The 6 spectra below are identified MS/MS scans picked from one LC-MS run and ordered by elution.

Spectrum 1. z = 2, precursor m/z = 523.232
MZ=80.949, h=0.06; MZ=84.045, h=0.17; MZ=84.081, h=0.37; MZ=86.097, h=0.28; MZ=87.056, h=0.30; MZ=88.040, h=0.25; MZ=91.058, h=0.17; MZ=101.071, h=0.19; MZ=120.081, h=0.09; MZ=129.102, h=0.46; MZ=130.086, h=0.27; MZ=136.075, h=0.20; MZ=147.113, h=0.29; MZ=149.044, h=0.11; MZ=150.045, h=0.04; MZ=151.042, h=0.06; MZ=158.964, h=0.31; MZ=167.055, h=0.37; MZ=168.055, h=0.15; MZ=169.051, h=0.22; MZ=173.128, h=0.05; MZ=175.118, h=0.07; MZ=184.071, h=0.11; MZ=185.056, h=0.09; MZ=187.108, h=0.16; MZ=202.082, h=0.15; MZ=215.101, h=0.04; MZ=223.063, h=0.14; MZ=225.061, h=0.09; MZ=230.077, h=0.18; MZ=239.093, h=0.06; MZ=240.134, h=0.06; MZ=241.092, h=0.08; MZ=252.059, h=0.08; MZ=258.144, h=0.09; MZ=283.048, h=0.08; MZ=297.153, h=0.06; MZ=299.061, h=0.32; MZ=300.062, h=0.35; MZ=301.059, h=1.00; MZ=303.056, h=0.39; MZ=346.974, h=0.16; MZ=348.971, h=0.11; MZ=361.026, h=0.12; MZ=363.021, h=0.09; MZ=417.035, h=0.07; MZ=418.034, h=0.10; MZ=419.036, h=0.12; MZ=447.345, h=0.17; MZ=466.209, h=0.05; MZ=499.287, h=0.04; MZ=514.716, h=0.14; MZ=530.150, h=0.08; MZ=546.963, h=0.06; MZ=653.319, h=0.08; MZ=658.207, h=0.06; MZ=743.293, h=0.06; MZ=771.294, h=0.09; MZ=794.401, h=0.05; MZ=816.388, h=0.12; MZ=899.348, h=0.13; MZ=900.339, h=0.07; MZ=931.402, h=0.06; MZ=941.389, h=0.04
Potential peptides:
#1 NDYDQLQK with a sodium ion in place of a proton (+21.982 Da) (unlocalised) 0.90
Peak assignments:
MZ=80.949, h=0.06, assignment=?; MZ=84.045, h=0.17, assignment=immonium Q-NH3; MZ=84.081, h=0.37, assignment=immonium K-NH3; MZ=86.097, h=0.28, assignment=immonium L/I; MZ=87.056, h=0.30, assignment=a1; MZ=88.040, h=0.25, assignment=immonium D; MZ=91.058, h=0.17, assignment=?; MZ=101.071, h=0.19, assignment=immonium Q; MZ=120.081, h=0.09, assignment=?; MZ=129.102, h=0.46, assignment=y1-H2O; MZ=130.086, h=0.27, assignment=y1-NH3; MZ=136.075, h=0.20, assignment=immonium Y; MZ=147.113, h=0.29, assignment=y1; MZ=149.044, h=0.11, assignment=?; MZ=150.045, h=0.04, assignment=?; MZ=151.042, h=0.06, assignment=?; MZ=158.964, h=0.31, assignment=?; MZ=167.055, h=0.37, assignment=?; MZ=168.055, h=0.15, assignment=?; MZ=169.051, h=0.22, assignment=?; MZ=173.128, h=0.05, assignment=?; MZ=175.118, h=0.07, assignment=?; MZ=184.071, h=0.11, assignment=?; MZ=185.056, h=0.09, assignment=?; MZ=187.108, h=0.16, assignment=?; MZ=202.082, h=0.15, assignment=a2; MZ=215.101, h=0.04, assignment=?; MZ=223.063, h=0.14, assignment=?; MZ=225.061, h=0.09, assignment=?; MZ=230.077, h=0.18, assignment=b2; MZ=239.093, h=0.06, assignment=?; MZ=240.134, h=0.06, assignment=?; MZ=241.092, h=0.08, assignment=?; MZ=252.059, h=0.08, assignment=?; MZ=258.144, h=0.09, assignment=y2-NH3; MZ=283.048, h=0.08, assignment=?; MZ=297.153, h=0.06, assignment=?; MZ=299.061, h=0.32, assignment=?; MZ=300.062, h=0.35, assignment=?; MZ=301.059, h=1.00, assignment=?; MZ=303.056, h=0.39, assignment=?; MZ=346.974, h=0.16, assignment=?; MZ=348.971, h=0.11, assignment=?; MZ=361.026, h=0.12, assignment=?; MZ=363.021, h=0.09, assignment=?; MZ=417.035, h=0.07, assignment=?; MZ=418.034, h=0.10, assignment=?; MZ=419.036, h=0.12, assignment=?; MZ=447.345, h=0.17, assignment=?; MZ=466.209, h=0.05, assignment=y7^2; MZ=499.287, h=0.04, assignment=y4-NH3; MZ=514.716, h=0.14, assignment=p-NH3^2; MZ=530.150, h=0.08, assignment=b4; MZ=546.963, h=0.06, assignment=?; MZ=653.319, h=0.08, assignment=y5; MZ=658.207, h=0.06, assignment=b5; MZ=743.293, h=0.06, assignment=a6; MZ=771.294, h=0.09, assignment=b6; MZ=794.401, h=0.05, assignment=?; MZ=816.388, h=0.12, assignment=y6; MZ=899.348, h=0.13, assignment=b7; MZ=900.339, h=0.07, assignment=?; MZ=931.402, h=0.06, assignment=y7; MZ=941.389, h=0.04, assignment=?

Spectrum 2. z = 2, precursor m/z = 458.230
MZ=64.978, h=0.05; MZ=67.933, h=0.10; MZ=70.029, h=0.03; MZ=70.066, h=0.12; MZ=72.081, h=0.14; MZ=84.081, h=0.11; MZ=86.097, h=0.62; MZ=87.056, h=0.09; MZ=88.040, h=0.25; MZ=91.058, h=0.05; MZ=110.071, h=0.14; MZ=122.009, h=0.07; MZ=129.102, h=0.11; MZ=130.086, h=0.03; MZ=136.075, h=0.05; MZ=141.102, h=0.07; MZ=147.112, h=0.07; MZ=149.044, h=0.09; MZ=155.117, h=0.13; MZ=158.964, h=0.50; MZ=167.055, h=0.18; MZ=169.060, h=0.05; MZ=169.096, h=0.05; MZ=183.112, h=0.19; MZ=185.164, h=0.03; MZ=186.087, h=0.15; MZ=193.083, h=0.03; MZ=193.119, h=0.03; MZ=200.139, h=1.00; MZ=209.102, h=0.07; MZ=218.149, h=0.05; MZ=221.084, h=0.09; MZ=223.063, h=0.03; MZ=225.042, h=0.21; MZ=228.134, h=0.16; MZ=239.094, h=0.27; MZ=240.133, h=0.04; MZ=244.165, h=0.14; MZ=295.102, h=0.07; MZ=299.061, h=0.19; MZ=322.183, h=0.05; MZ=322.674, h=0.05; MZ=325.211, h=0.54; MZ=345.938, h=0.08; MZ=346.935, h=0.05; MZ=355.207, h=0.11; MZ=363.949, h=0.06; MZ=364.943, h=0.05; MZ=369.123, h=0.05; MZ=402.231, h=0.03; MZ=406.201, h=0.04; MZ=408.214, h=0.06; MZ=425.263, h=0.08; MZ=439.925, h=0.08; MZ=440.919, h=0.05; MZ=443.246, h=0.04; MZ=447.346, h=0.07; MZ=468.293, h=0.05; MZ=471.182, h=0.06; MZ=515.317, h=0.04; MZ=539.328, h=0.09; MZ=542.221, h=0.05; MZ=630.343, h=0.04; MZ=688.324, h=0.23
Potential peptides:
#1 NLC[+45.9877]AIHAK 0.90
Peak assignments:
MZ=64.978, h=0.05, assignment=?; MZ=67.933, h=0.10, assignment=?; MZ=70.029, h=0.03, assignment=?; MZ=70.066, h=0.12, assignment=?; MZ=72.081, h=0.14, assignment=?; MZ=84.081, h=0.11, assignment=immonium K-NH3; MZ=86.097, h=0.62, assignment=immonium L/I; MZ=87.056, h=0.09, assignment=a1; MZ=88.040, h=0.25, assignment=?; MZ=91.058, h=0.05, assignment=?; MZ=110.071, h=0.14, assignment=immonium H; MZ=122.009, h=0.07, assignment=?; MZ=129.102, h=0.11, assignment=y1-H2O; MZ=130.086, h=0.03, assignment=y1-NH3; MZ=136.075, h=0.05, assignment=?; MZ=141.102, h=0.07, assignment=?; MZ=147.112, h=0.07, assignment=y1; MZ=149.044, h=0.09, assignment=?; MZ=155.117, h=0.13, assignment=?; MZ=158.964, h=0.50, assignment=?; MZ=167.055, h=0.18, assignment=?; MZ=169.060, h=0.05, assignment=?; MZ=169.096, h=0.05, assignment=?; MZ=183.112, h=0.19, assignment=?; MZ=185.164, h=0.03, assignment=?; MZ=186.087, h=0.15, assignment=?; MZ=193.083, h=0.03, assignment=?; MZ=193.119, h=0.03, assignment=?; MZ=200.139, h=1.00, assignment=a2; MZ=209.102, h=0.07, assignment=?; MZ=218.149, h=0.05, assignment=y2; MZ=221.084, h=0.09, assignment=?; MZ=223.063, h=0.03, assignment=?; MZ=225.042, h=0.21, assignment=?; MZ=228.134, h=0.16, assignment=b2; MZ=239.094, h=0.27, assignment=?; MZ=240.133, h=0.04, assignment=?; MZ=244.165, h=0.14, assignment=?; MZ=295.102, h=0.07, assignment=?; MZ=299.061, h=0.19, assignment=?; MZ=322.183, h=0.05, assignment=?; MZ=322.674, h=0.05, assignment=?; MZ=325.211, h=0.54, assignment=?; MZ=345.938, h=0.08, assignment=?; MZ=346.935, h=0.05, assignment=?; MZ=355.207, h=0.11, assignment=y3; MZ=363.949, h=0.06, assignment=?; MZ=364.943, h=0.05, assignment=?; MZ=369.123, h=0.05, assignment=?; MZ=402.231, h=0.03, assignment=?; MZ=406.201, h=0.04, assignment=?; MZ=408.214, h=0.06, assignment=?; MZ=425.263, h=0.08, assignment=?; MZ=439.925, h=0.08, assignment=?; MZ=440.919, h=0.05, assignment=?; MZ=443.246, h=0.04, assignment=?; MZ=447.346, h=0.07, assignment=?; MZ=468.293, h=0.05, assignment=y4; MZ=471.182, h=0.06, assignment=int. C[+45.9877]AIH; MZ=515.317, h=0.04, assignment=?; MZ=539.328, h=0.09, assignment=y5; MZ=542.221, h=0.05, assignment=?; MZ=630.343, h=0.04, assignment=?; MZ=688.324, h=0.23, assignment=y6

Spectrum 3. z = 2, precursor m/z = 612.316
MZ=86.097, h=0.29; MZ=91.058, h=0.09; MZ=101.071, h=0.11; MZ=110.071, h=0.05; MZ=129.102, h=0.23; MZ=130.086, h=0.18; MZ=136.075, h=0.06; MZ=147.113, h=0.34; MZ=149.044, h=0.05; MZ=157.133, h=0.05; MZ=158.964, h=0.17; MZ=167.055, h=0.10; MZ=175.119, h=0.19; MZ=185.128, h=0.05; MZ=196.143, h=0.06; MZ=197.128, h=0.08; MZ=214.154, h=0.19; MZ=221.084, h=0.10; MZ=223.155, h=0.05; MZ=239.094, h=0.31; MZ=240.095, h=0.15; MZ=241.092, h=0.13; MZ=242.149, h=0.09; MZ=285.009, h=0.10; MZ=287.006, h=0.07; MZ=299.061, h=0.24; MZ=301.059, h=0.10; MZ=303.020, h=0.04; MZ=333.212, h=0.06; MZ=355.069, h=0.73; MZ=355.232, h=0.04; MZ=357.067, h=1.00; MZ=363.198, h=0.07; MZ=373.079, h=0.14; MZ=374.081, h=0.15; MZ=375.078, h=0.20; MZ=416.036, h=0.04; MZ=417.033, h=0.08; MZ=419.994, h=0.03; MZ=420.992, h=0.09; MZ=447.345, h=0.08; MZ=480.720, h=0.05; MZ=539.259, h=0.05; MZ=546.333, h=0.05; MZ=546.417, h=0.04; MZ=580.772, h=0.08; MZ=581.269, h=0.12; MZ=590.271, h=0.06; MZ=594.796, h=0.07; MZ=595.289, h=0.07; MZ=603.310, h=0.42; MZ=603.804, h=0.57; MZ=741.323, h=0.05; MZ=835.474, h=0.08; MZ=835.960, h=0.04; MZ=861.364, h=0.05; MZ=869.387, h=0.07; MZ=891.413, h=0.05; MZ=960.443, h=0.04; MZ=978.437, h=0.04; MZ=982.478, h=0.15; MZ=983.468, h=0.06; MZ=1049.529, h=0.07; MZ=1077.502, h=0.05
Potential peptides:
#1 QLLQEQESVK with a sodium ion in place of a proton (+21.982 Da) (unlocalised) 0.90
Peak assignments:
MZ=86.097, h=0.29, assignment=immonium L/I; MZ=91.058, h=0.09, assignment=?; MZ=101.071, h=0.11, assignment=a1; MZ=110.071, h=0.05, assignment=?; MZ=129.102, h=0.23, assignment=y1-H2O; MZ=130.086, h=0.18, assignment=y1-NH3; MZ=136.075, h=0.06, assignment=?; MZ=147.113, h=0.34, assignment=y1; MZ=149.044, h=0.05, assignment=?; MZ=157.133, h=0.05, assignment=?; MZ=158.964, h=0.17, assignment=?; MZ=167.055, h=0.10, assignment=?; MZ=175.119, h=0.19, assignment=?; MZ=185.128, h=0.05, assignment=?; MZ=196.143, h=0.06, assignment=?; MZ=197.128, h=0.08, assignment=?; MZ=214.154, h=0.19, assignment=a2; MZ=221.084, h=0.10, assignment=?; MZ=223.155, h=0.05, assignment=?; MZ=239.094, h=0.31, assignment=?; MZ=240.095, h=0.15, assignment=?; MZ=241.092, h=0.13, assignment=?; MZ=242.149, h=0.09, assignment=b2; MZ=285.009, h=0.10, assignment=?; MZ=287.006, h=0.07, assignment=?; MZ=299.061, h=0.24, assignment=?; MZ=301.059, h=0.10, assignment=?; MZ=303.020, h=0.04, assignment=?; MZ=333.212, h=0.06, assignment=y3; MZ=355.069, h=0.73, assignment=?; MZ=355.232, h=0.04, assignment=b3; MZ=357.067, h=1.00, assignment=?; MZ=363.198, h=0.07, assignment=?; MZ=373.079, h=0.14, assignment=?; MZ=374.081, h=0.15, assignment=?; MZ=375.078, h=0.20, assignment=?; MZ=416.036, h=0.04, assignment=?; MZ=417.033, h=0.08, assignment=?; MZ=419.994, h=0.03, assignment=?; MZ=420.992, h=0.09, assignment=?; MZ=447.345, h=0.08, assignment=?; MZ=480.720, h=0.05, assignment=?; MZ=539.259, h=0.05, assignment=?; MZ=546.333, h=0.05, assignment=?; MZ=546.417, h=0.04, assignment=?; MZ=580.772, h=0.08, assignment=?; MZ=581.269, h=0.12, assignment=?; MZ=590.271, h=0.06, assignment=?; MZ=594.796, h=0.07, assignment=?; MZ=595.289, h=0.07, assignment=?; MZ=603.310, h=0.42, assignment=p-H2O^2; MZ=603.804, h=0.57, assignment=p-NH3^2; MZ=741.323, h=0.05, assignment=?; MZ=835.474, h=0.08, assignment=?; MZ=835.960, h=0.04, assignment=?; MZ=861.364, h=0.05, assignment=?; MZ=869.387, h=0.07, assignment=y7; MZ=891.413, h=0.05, assignment=b7; MZ=960.443, h=0.04, assignment=b8-H2O; MZ=978.437, h=0.04, assignment=b8; MZ=982.478, h=0.15, assignment=y8; MZ=983.468, h=0.06, assignment=?; MZ=1049.529, h=0.07, assignment=?; MZ=1077.502, h=0.05, assignment=b9

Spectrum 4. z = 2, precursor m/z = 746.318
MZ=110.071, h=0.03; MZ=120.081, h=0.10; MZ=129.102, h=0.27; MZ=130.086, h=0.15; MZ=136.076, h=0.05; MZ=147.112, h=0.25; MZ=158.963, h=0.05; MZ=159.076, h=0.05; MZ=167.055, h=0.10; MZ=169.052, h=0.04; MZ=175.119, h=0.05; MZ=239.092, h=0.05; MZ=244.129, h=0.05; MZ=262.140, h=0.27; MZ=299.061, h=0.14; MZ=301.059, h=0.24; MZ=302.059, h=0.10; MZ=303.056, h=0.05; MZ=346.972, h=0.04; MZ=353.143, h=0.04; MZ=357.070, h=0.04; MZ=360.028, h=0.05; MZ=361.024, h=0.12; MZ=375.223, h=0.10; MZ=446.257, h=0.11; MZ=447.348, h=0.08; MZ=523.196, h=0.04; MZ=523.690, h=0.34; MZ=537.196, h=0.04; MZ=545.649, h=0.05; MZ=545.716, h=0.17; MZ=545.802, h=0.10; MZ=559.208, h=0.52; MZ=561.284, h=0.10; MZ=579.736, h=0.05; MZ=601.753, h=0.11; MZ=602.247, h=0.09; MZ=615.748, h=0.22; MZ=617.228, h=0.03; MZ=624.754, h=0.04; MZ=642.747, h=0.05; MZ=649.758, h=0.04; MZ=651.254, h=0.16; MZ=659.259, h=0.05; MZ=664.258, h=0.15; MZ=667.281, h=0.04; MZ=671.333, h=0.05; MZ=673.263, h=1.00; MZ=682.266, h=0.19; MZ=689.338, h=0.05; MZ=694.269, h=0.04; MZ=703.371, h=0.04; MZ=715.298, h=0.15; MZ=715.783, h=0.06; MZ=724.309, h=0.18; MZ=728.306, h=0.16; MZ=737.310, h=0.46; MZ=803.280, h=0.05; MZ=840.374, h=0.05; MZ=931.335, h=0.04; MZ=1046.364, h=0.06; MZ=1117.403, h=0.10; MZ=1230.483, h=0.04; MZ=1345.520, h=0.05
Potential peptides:
#1 TGSQYDIQDAIDK with a calcium ion in place of two protons (+37.947 Da) (unlocalised) 0.90
Peak assignments:
MZ=110.071, h=0.03, assignment=?; MZ=120.081, h=0.10, assignment=?; MZ=129.102, h=0.27, assignment=y1-H2O; MZ=130.086, h=0.15, assignment=y1-NH3; MZ=136.076, h=0.05, assignment=immonium Y; MZ=147.112, h=0.25, assignment=y1; MZ=158.963, h=0.05, assignment=?; MZ=159.076, h=0.05, assignment=b2; MZ=167.055, h=0.10, assignment=?; MZ=169.052, h=0.04, assignment=?; MZ=175.119, h=0.05, assignment=?; MZ=239.092, h=0.05, assignment=?; MZ=244.129, h=0.05, assignment=y2-H2O; MZ=262.140, h=0.27, assignment=y2; MZ=299.061, h=0.14, assignment=?; MZ=301.059, h=0.24, assignment=?; MZ=302.059, h=0.10, assignment=?; MZ=303.056, h=0.05, assignment=?; MZ=346.972, h=0.04, assignment=?; MZ=353.143, h=0.04, assignment=?; MZ=357.070, h=0.04, assignment=?; MZ=360.028, h=0.05, assignment=?; MZ=361.024, h=0.12, assignment=?; MZ=375.223, h=0.10, assignment=y3; MZ=446.257, h=0.11, assignment=y4; MZ=447.348, h=0.08, assignment=?; MZ=523.196, h=0.04, assignment=?; MZ=523.690, h=0.34, assignment=?; MZ=537.196, h=0.04, assignment=?; MZ=545.649, h=0.05, assignment=?; MZ=545.716, h=0.17, assignment=?; MZ=545.802, h=0.10, assignment=?; MZ=559.208, h=0.52, assignment=?; MZ=561.284, h=0.10, assignment=y5; MZ=579.736, h=0.05, assignment=?; MZ=601.753, h=0.11, assignment=?; MZ=602.247, h=0.09, assignment=?; MZ=615.748, h=0.22, assignment=?; MZ=617.228, h=0.03, assignment=?; MZ=624.754, h=0.04, assignment=?; MZ=642.747, h=0.05, assignment=?; MZ=649.758, h=0.04, assignment=?; MZ=651.254, h=0.16, assignment=?; MZ=659.259, h=0.05, assignment=?; MZ=664.258, h=0.15, assignment=?; MZ=667.281, h=0.04, assignment=y11^2; MZ=671.333, h=0.05, assignment=y6-H2O; MZ=673.263, h=1.00, assignment=?; MZ=682.266, h=0.19, assignment=?; MZ=689.338, h=0.05, assignment=y6; MZ=694.269, h=0.04, assignment=?; MZ=703.371, h=0.04, assignment=?; MZ=715.298, h=0.15, assignment=?; MZ=715.783, h=0.06, assignment=?; MZ=724.309, h=0.18, assignment=?; MZ=728.306, h=0.16, assignment=?; MZ=737.310, h=0.46, assignment=p-H2O^2; MZ=803.280, h=0.05, assignment=b7; MZ=840.374, h=0.05, assignment=?; MZ=931.335, h=0.04, assignment=b8; MZ=1046.364, h=0.06, assignment=b9; MZ=1117.403, h=0.10, assignment=b10; MZ=1230.483, h=0.04, assignment=b11; MZ=1345.520, h=0.05, assignment=b12

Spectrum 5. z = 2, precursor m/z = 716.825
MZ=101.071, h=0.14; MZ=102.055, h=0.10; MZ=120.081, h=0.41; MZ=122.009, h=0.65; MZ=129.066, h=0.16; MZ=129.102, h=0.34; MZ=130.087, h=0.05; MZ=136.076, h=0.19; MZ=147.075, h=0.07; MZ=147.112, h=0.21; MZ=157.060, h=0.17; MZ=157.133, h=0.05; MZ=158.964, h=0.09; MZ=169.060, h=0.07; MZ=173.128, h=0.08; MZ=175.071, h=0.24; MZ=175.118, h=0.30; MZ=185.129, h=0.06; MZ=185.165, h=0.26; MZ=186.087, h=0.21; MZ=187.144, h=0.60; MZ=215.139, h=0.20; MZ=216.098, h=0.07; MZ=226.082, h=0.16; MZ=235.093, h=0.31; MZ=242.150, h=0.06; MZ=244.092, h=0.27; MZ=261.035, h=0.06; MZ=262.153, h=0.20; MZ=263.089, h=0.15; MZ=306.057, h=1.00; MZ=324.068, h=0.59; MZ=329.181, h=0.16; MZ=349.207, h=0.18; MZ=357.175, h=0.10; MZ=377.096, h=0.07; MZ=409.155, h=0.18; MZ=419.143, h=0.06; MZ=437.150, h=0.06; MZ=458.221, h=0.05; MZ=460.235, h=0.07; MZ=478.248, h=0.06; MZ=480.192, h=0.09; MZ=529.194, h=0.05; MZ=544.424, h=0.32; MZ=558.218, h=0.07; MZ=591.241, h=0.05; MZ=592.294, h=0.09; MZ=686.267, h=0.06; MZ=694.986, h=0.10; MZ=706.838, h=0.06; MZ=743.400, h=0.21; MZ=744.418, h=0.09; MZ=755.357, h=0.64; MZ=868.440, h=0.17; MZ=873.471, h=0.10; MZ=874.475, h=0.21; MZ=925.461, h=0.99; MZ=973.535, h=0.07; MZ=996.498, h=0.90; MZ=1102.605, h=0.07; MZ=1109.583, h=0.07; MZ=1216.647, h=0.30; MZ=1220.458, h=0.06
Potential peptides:
#1 SSC[+45.9877]IAGIYNETTK 0.90
Peak assignments:
MZ=101.071, h=0.14, assignment=int. AG-CO; MZ=102.055, h=0.10, assignment=immonium E; MZ=120.081, h=0.41, assignment=?; MZ=122.009, h=0.65, assignment=?; MZ=129.066, h=0.16, assignment=int. AG; MZ=129.102, h=0.34, assignment=y1-H2O; MZ=130.087, h=0.05, assignment=y1-NH3; MZ=136.076, h=0.19, assignment=immonium Y; MZ=147.075, h=0.07, assignment=a2; MZ=147.112, h=0.21, assignment=y1; MZ=157.060, h=0.17, assignment=b2-H2O; MZ=157.133, h=0.05, assignment=int. IA-CO; MZ=158.964, h=0.09, assignment=?; MZ=169.060, h=0.07, assignment=?; MZ=173.128, h=0.08, assignment=?; MZ=175.071, h=0.24, assignment=b2; MZ=175.118, h=0.30, assignment=?; MZ=185.129, h=0.06, assignment=int. IA; MZ=185.165, h=0.26, assignment=?; MZ=186.087, h=0.21, assignment=?; MZ=187.144, h=0.60, assignment=?; MZ=215.139, h=0.20, assignment=?; MZ=216.098, h=0.07, assignment=int. NE-CO; MZ=226.082, h=0.16, assignment=int. NE-H2O; MZ=235.093, h=0.31, assignment=int. C[+45.9877]I-CO; MZ=242.150, h=0.06, assignment=int. IAG; MZ=244.092, h=0.27, assignment=int. NE; MZ=261.035, h=0.06, assignment=?; MZ=262.153, h=0.20, assignment=?; MZ=263.089, h=0.15, assignment=int. C[+45.9877]I; MZ=306.057, h=1.00, assignment=b3-H2O; MZ=324.068, h=0.59, assignment=b3; MZ=329.181, h=0.16, assignment=?; MZ=349.207, h=0.18, assignment=y3; MZ=357.175, h=0.10, assignment=?; MZ=377.096, h=0.07, assignment=?; MZ=409.155, h=0.18, assignment=a4; MZ=419.143, h=0.06, assignment=b4-H2O; MZ=437.150, h=0.06, assignment=b4; MZ=458.221, h=0.05, assignment=?; MZ=460.235, h=0.07, assignment=y4-H2O; MZ=478.248, h=0.06, assignment=y4; MZ=480.192, h=0.09, assignment=?; MZ=529.194, h=0.05, assignment=?; MZ=544.424, h=0.32, assignment=?; MZ=558.218, h=0.07, assignment=?; MZ=591.241, h=0.05, assignment=?; MZ=592.294, h=0.09, assignment=y5; MZ=686.267, h=0.06, assignment=?; MZ=694.986, h=0.10, assignment=?; MZ=706.838, h=0.06, assignment=?; MZ=743.400, h=0.21, assignment=?; MZ=744.418, h=0.09, assignment=?; MZ=755.357, h=0.64, assignment=y6; MZ=868.440, h=0.17, assignment=y7; MZ=873.471, h=0.10, assignment=?; MZ=874.475, h=0.21, assignment=?; MZ=925.461, h=0.99, assignment=y8; MZ=973.535, h=0.07, assignment=?; MZ=996.498, h=0.90, assignment=y9; MZ=1102.605, h=0.07, assignment=?; MZ=1109.583, h=0.07, assignment=y10; MZ=1216.647, h=0.30, assignment=?; MZ=1220.458, h=0.06, assignment=?

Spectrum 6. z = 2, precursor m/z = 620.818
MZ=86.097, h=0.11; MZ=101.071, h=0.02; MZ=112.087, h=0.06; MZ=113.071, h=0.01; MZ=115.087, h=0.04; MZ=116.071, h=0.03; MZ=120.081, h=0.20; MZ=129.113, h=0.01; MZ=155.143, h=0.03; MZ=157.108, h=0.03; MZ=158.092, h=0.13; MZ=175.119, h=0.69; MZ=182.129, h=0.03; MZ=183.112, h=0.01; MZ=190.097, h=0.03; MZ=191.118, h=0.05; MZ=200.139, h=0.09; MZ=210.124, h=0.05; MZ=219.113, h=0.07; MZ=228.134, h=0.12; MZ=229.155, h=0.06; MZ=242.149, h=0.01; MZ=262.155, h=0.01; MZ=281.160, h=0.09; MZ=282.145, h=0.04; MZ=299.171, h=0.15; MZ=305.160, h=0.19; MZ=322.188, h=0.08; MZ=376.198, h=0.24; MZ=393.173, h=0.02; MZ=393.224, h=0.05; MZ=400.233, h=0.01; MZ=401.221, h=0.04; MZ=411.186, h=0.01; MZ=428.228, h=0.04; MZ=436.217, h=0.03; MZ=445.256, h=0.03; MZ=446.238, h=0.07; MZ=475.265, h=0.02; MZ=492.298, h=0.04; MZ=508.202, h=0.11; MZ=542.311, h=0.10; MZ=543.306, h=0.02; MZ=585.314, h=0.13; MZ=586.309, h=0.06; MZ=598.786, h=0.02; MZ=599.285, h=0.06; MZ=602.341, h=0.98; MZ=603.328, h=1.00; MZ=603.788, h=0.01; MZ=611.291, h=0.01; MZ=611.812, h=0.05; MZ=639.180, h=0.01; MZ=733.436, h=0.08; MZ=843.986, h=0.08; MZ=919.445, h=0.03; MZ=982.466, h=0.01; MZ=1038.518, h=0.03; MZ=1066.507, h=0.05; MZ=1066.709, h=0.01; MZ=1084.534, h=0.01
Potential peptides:
#1 AGLEDLQVAFR plus a sodium ion in place of a proton (+21.982 Da), site not determined 0.90
Peak assignments:
MZ=86.097, h=0.11, assignment=immonium L/I; MZ=101.071, h=0.02, assignment=a2; MZ=112.087, h=0.06, assignment=immonium R-NH3; MZ=113.071, h=0.01, assignment=?; MZ=115.087, h=0.04, assignment=?; MZ=116.071, h=0.03, assignment=?; MZ=120.081, h=0.20, assignment=immonium F; MZ=129.113, h=0.01, assignment=immonium R; MZ=155.143, h=0.03, assignment=?; MZ=157.108, h=0.03, assignment=y1-H2O; MZ=158.092, h=0.13, assignment=y1-NH3; MZ=175.119, h=0.69, assignment=y1; MZ=182.129, h=0.03, assignment=?; MZ=183.112, h=0.01, assignment=?; MZ=190.097, h=0.03, assignment=?; MZ=191.118, h=0.05, assignment=int. AF-CO; MZ=200.139, h=0.09, assignment=int. QV-CO; MZ=210.124, h=0.05, assignment=?; MZ=219.113, h=0.07, assignment=int. AF; MZ=228.134, h=0.12, assignment=int. QV; MZ=229.155, h=0.06, assignment=?; MZ=242.149, h=0.01, assignment=b3; MZ=262.155, h=0.01, assignment=?; MZ=281.160, h=0.09, assignment=?; MZ=282.145, h=0.04, assignment=?; MZ=299.171, h=0.15, assignment=int. QVA; MZ=305.160, h=0.19, assignment=y2-NH3; MZ=322.188, h=0.08, assignment=y2; MZ=376.198, h=0.24, assignment=y3-NH3; MZ=393.173, h=0.02, assignment=b4; MZ=393.224, h=0.05, assignment=y3; MZ=400.233, h=0.01, assignment=?; MZ=401.221, h=0.04, assignment=?; MZ=411.186, h=0.01, assignment=?; MZ=428.228, h=0.04, assignment=?; MZ=436.217, h=0.03, assignment=?; MZ=445.256, h=0.03, assignment=?; MZ=446.238, h=0.07, assignment=int. QVAF; MZ=475.265, h=0.02, assignment=y4-NH3; MZ=492.298, h=0.04, assignment=y4; MZ=508.202, h=0.11, assignment=b5; MZ=542.311, h=0.10, assignment=?; MZ=543.306, h=0.02, assignment=?; MZ=585.314, h=0.13, assignment=?; MZ=586.309, h=0.06, assignment=?; MZ=598.786, h=0.02, assignment=?; MZ=599.285, h=0.06, assignment=?; MZ=602.341, h=0.98, assignment=?; MZ=603.328, h=1.00, assignment=y5-NH3; MZ=603.788, h=0.01, assignment=?; MZ=611.291, h=0.01, assignment=?; MZ=611.812, h=0.05, assignment=p-H2O^2; MZ=639.180, h=0.01, assignment=?; MZ=733.436, h=0.08, assignment=y6; MZ=843.986, h=0.08, assignment=?; MZ=919.445, h=0.03, assignment=b9; MZ=982.466, h=0.01, assignment=y8-NH3; MZ=1038.518, h=0.03, assignment=a10; MZ=1066.507, h=0.05, assignment=b10; MZ=1066.709, h=0.01, assignment=?; MZ=1084.534, h=0.01, assignment=?

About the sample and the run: The sample was digested using trypsin. Note that the data were acquired on Q Exactive with HCD fragmentation.